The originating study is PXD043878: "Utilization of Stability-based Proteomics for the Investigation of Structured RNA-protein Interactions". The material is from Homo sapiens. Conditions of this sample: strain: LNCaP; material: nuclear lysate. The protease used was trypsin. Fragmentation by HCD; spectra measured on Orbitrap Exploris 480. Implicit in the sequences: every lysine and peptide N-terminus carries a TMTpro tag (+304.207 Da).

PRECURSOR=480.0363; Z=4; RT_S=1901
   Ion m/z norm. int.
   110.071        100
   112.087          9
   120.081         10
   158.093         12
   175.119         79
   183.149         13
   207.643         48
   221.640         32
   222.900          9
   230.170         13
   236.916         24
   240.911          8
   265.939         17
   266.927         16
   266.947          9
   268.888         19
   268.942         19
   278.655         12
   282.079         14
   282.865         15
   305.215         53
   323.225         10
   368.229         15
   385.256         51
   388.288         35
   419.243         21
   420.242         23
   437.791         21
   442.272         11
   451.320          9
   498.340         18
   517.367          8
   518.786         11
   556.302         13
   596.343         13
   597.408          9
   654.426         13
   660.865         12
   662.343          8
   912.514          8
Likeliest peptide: HKMGEEVIPLR
Confidence in the match: 0.99
Other possibilities: none in contention
Theoretical neutral mass: 1916.1163 Da
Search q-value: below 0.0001
Protein: La-related protein 7 (LARP7, Q4G0J3)
Measured neutral mass: 1916.116 Da
Order not fixed by the main ion series: G4-E5, P9-L10
Ions assigned: {"175.119": "y1", "385.256": "y3", "498.340": "y4", "597.408": "y5", "912.514": "y8", "442.272": "b1", "221.640": "b1++", "437.791": "b2++", "596.343": "b5++", "660.865": "b6++", "158.093": "y1-NH3", "368.229": "y3-NH3", "419.243": "y7-H2O++", "110.071": "imm H", "112.087": "imm R-NH3", "305.215": "cleaved tag"}